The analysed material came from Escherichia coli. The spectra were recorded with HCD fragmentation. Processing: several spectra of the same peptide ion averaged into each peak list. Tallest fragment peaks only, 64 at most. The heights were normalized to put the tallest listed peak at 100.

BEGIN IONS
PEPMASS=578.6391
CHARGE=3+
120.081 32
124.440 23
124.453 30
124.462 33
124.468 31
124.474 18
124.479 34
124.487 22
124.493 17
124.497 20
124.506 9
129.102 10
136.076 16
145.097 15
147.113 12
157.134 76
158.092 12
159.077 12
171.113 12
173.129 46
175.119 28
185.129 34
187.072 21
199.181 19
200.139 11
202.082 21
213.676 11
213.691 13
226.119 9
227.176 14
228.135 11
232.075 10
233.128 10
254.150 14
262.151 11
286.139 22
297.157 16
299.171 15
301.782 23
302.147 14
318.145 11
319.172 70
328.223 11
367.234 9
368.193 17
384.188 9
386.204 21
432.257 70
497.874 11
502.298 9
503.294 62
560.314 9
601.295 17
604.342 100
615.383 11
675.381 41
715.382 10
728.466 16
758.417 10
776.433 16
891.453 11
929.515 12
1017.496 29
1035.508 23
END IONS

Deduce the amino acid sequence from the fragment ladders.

The neutral mass calculated from the precursor m/z 578.6391 and charge 3+ is 1732.895 Da.

y ladder as read from the C-terminus, with water plus a proton (19.018) as the base:
y1 175.119: +156.101 = R
y2 262.151: +87.032 = S
y3 319.172: +57.021 = G
y4 432.257: +113.085 = L/I
y5 503.294: +71.037 = A
y6 604.342: +101.048 = T
y7 675.381: +71.039 = A
y8 776.433: +101.052 = T
y9 891.453: +115.020 = D
y11 1035.508: +144.055 = maybe G + S; order not shown
Subtracting the last y ion from MH+: 698.39 = a stretch that the mass alone does not identify

The b series is read from the N-terminus and starts from a proton (1.007):
b2 185.129: +184.122 = maybe A + L/I; order not shown
b3 299.171: +114.042 = N
b4 386.204: +87.033 = S

Across the two ladders, b 386.204 to the complement of y 1035.508: 313.20 = a stretch that the mass alone does not identify

Result: {184.122}NS{313.20}{144.055}DTATALGSR, incomplete where a mass is shown. Any L could be I.

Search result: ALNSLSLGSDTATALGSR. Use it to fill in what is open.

184.122 Da is AL, whose residues add up to 184.121.
313.20 Da is LSL, whose residues add up to 313.200.
144.055 Da is GS, whose residues add up to 144.053.
The peptide's calculated mass is 1732.896 Da.

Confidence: 0.99
Annotation: 604.342 y(6) | 157.134 a(2) | 319.172 y(3) | 432.257 y(4) | 503.294 y(5) | 675.381 y(7) | 185.129 b(2) | 1017.496 y(11)-H2O | 175.119 y(1) | 1035.508 y(11) | 386.204 b(4) | 202.082 int. NS | 368.193 b(4)-H2O | 776.433 y(8) | 299.171 b(3) | 302.147 y(3)-NH3 | 158.092 y(1)-NH3 | 171.113 int. LG | 228.135 int. LN | 200.139 int. LN-CO | 262.151 y(2) | 891.453 y(9) | 758.417 y(8)-H2O